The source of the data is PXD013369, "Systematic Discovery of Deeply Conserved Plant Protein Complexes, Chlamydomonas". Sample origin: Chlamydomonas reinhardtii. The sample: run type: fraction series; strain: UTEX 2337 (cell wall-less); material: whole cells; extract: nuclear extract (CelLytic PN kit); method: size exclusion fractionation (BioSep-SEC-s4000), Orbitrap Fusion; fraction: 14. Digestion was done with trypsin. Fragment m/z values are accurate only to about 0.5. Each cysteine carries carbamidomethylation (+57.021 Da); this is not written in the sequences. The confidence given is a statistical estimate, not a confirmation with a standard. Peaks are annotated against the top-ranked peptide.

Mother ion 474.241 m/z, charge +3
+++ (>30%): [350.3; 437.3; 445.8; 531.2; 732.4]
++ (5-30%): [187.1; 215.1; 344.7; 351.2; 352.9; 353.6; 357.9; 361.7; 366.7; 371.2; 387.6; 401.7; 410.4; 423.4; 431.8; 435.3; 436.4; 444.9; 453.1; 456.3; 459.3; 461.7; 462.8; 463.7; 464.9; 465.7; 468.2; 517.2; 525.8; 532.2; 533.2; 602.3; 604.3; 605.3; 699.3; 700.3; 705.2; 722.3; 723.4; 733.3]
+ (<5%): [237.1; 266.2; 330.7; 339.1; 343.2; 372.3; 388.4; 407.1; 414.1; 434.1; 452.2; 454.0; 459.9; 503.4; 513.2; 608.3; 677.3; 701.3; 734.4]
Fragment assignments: 371.2 is y3 | 531.2 is y4 | 602.3 is y5 | 699.3 is y6 | 350.3 is y6++ | 407.1 is y7++ | 237.1 is b2 | 608.3 is b6 | 722.3 is b7 | 361.7 is b7++ | 410.4 is b8++ | 445.8 is b9++ | 525.8 is b10++ | 513.2 is y4-H2O | 352.9 is b7-H2O++ | 437.3 is b4 or b9-NH3++ | 372.3 is y3 isotope | 532.2 is y4 isotope | 700.3 is y6 isotope | 723.4 is b7 isotope
Best candidate: VHISNGNPACPVR (confidence 0.99)
Elemental formula: C59H97N21O18S
Theoretical neutral mass: 1419.7041 Da
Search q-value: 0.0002
Order not shown by the fragments: V1-H2, I3-G6, P11-R13